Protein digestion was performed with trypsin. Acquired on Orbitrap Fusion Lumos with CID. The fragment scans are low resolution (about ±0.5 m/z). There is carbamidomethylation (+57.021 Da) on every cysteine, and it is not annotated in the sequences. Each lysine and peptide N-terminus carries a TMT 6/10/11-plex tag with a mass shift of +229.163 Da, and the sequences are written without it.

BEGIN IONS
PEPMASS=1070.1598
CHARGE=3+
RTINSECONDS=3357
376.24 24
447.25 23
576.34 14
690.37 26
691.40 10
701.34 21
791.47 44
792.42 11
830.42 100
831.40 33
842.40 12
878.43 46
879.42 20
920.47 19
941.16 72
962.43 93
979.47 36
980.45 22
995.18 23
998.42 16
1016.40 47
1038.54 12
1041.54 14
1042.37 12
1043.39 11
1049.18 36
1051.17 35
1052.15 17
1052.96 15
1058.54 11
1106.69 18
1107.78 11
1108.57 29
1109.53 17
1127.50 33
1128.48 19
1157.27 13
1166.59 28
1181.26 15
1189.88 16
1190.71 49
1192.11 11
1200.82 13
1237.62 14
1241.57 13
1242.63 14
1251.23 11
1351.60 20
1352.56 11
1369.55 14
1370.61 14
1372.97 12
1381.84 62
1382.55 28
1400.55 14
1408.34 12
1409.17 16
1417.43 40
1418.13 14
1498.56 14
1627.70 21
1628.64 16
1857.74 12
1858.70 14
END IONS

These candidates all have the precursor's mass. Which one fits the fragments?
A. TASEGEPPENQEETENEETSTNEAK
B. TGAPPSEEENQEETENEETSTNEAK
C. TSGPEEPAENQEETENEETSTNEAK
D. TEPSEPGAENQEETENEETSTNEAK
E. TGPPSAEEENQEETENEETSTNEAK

Answer: C

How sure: 0.99
Peak annotations: 376.24 -> y(1), 447.25 -> y(2), 576.34 -> y(3), 690.37 -> y(4), 691.40 -> y(4) 13C, 701.34 -> b(5), 791.47 -> y(5) or y(12)²⁺, 830.42 -> b(6), 831.40 -> b(6) 13C, 878.43 -> y(6), 879.42 -> y(6) 13C, 920.47 -> y(14)²⁺ or b(15)-H2O²⁺, 962.43 -> y(7)-NH3, 979.47 -> y(7), 998.42 -> b(8), 1041.54 -> y(16)²⁺, 1051.17 -> b(17)²⁺, 1108.57 -> y(8), 1127.50 -> b(9), 1128.48 -> b(9) 13C, 1189.88 -> y(19)²⁺, 1237.62 -> y(9), 1241.57 -> b(10), 1251.23 -> b(21)-H2O²⁺, 1351.60 -> y(10), 1369.55 -> b(11), 1370.61 -> b(11) 13C, 1381.84 -> b(23)²⁺, 1417.43 -> b(24)²⁺, 1498.56 -> b(12), 1627.70 -> b(13), 1628.64 -> b(13) 13C, 1857.74 -> b(15), 1858.70 -> b(15) 13C